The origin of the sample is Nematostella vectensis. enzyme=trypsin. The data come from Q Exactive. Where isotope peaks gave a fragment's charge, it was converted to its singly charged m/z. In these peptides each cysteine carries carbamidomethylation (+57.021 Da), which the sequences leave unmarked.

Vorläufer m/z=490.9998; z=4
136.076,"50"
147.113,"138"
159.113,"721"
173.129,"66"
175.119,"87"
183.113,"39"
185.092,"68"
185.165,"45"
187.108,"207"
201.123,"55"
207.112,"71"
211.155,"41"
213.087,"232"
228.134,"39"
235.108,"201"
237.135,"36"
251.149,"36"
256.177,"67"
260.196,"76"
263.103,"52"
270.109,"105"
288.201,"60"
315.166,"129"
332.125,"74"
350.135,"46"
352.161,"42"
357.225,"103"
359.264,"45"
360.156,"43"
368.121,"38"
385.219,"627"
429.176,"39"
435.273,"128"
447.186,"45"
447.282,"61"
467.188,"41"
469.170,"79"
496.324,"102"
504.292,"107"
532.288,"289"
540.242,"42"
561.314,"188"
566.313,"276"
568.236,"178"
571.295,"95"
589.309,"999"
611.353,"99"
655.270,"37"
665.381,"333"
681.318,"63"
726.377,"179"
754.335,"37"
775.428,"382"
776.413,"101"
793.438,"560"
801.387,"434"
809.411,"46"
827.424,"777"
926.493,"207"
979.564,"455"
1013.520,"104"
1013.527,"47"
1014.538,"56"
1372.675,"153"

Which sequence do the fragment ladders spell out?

In neutral form, the 4+ precursor at m/z 490.9998 has a mass of 1959.970 Da.

Beginning at water plus a proton (19.018), read the y ions from the C-terminus:
y1 147.113: +128.095 = K
y2 260.196: +113.083 = L/I
y3 359.264: +99.068 = V
y4 496.324: +137.060 = H
y5 611.353: +115.029 = D
y6 726.377: +115.024 = D
y7 827.424: +101.047 = T
y8 926.493: +99.069 = V
y9 1013.527: +87.034 = S
y(n) 1372.675: +359.148 = a gap (residues unknown)
Remainder from the last y ion to MH+: 588.30 = a gap (residues unknown)

From the N-terminus, the b series, with one proton (1.007) as its origin:
b2 256.177: +255.170 = a gap (could be R + V, in either order)
b3 385.219: +129.042 = E
b4 532.288: +147.069 = F
b5 589.309: +57.021 = G
b7 801.387: +212.078 = a gap (could be D + P, in either order)

b 801.387 plus y 1013.527 differs from the neutral mass plus two protons by 147.07 = F

Reading, N- to C-terminus: {255.170}EFG{212.078}FSVTDDHVLK (unresolved stretches are given as masses). Any L could be I.

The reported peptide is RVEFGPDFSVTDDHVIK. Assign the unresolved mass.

- RV: calculated 255.170, observed 255.170
- PD: calculated 212.080, observed 212.078
Whole peptide: calculated 1959.969 Da, measured 1959.970.

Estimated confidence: 0.99
Fragment matches: 147.11 (y1 +K); 260.20 (y2 +I); 359.26 (y3 +V); 496.32 (y4 +H); 611.35 (y5 +D); 726.38 (y6 +D); 827.42 (y7 +T); 926.49 (y8 +V); 1013.53 (y9 +S); 1372.68 (y12 +PDF); 256.18 (b2 +RV); 385.22 (b3 +E); 532.29 (b4 +F); 589.31 (b5 +G); 801.39 (b7 +PD); 809.41 (y7-H2O); 571.30 (b5-H2O); 357.23 (a3); 504.29 (a4); 561.31 (a5); 159.11 (internal-SV-CO); 173.13 (internal-VT-CO); 183.11 (internal-VT-H2O); 185.09 (internal-PD-CO); 187.11 (internal-SV); 201.12 (internal-VT); 207.11 (internal-FS-CO); 213.09 (internal-PD); 235.11 (internal-FS); 237.14 (internal-HV); 263.10 (internal-DF); 270.11 (internal-GPD); 332.13 (internal-DFS-H2O); 350.14 (internal-DFS); 352.16 (internal-DHV); 360.16 (internal-PDF); 368.12 (internal-DDH); 447.19 (internal-PDFS); 467.19 (internal-DDHV); 469.17 (internal-TDDH); 1014.54 (y9 M+1)